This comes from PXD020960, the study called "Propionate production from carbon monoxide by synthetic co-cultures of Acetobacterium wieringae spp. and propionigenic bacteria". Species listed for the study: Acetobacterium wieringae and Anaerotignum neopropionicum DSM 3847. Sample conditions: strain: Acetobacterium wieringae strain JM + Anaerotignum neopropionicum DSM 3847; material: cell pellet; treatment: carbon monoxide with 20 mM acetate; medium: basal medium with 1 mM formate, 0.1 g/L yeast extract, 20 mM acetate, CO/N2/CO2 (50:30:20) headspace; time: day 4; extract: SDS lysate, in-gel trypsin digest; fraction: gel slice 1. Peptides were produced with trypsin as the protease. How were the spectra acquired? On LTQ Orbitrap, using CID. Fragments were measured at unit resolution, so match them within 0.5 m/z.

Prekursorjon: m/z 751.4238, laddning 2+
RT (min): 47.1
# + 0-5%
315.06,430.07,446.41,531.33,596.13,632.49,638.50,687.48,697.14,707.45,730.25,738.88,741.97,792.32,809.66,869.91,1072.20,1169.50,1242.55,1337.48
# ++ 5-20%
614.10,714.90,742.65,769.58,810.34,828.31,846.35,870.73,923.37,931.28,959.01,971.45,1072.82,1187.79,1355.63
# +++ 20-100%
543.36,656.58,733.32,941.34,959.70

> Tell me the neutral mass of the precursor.
1500.833 Da, the result of (m/z minus 1.00728) times 2.

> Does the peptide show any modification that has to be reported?
No modification to report.

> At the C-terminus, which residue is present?
Lysine (K).

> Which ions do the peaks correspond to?
- y(3), 446.41
- y(4), 543.36
- y(5), 656.58
- y(6), 769.58
- y(7), 870.73
- y(8), 971.45
- y(9), 1072.82
- y(10), 1187.79
- b(4), 315.06
- b(5), 430.07
- b(6), 531.33
- b(7), 632.49
- b(8), 733.32
- b(9), 846.35
- b(10), 959.70
- b(12), 1242.55
- b(13), 1355.63
- y(5)-H2O, 638.50
- b(9)-H2O, 828.31
- b(10)-H2O, 941.34
- prec-H2O^2+, 742.65

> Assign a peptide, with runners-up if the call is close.
SGGLDTTTIIPWLK (prob. 90%)

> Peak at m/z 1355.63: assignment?
The ion observed at m/z 1355.63 is b(13). It represents the first 13 residues (SGGLDTTTIIPWL), charge 1+.